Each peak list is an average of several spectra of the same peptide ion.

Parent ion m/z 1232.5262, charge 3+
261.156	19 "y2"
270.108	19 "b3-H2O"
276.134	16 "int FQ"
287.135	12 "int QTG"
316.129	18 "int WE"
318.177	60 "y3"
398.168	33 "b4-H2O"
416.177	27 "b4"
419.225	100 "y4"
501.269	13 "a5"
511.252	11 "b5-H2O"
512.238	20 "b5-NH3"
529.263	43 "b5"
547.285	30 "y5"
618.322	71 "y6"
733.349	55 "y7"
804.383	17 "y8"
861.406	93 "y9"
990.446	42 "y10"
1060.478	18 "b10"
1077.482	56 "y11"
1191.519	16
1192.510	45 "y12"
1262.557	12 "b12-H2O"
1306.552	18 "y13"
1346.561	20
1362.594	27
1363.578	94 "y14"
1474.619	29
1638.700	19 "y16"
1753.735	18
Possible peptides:
#1 GETQIN[Deamidated]SDLTGYGQWEYNFQGNN[Deamidated]SEGADAQTGNK (confidence 30%)
#2 GETQINSDLTGYGQWEYN[Deamidated]FQGNN[Deamidated]SEGADAQTGNK (confidence 30%)
#3 GETQIN[Deamidated]SDLTGYGQWEYNFQGN[Deamidated]NSEGADAQTGNK (confidence 20%)
#4 GETQINSDLTGYGQWEYN[Deamidated]FQGN[Deamidated]NSEGADAQTGNK (confidence 15%)
Source protein: Outer membrane porin F (ompF, P02931)
Protein positions: 69-102
Species: Escherichia coli

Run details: The sample is from Escherichia coli. The fragments were produced by HCD.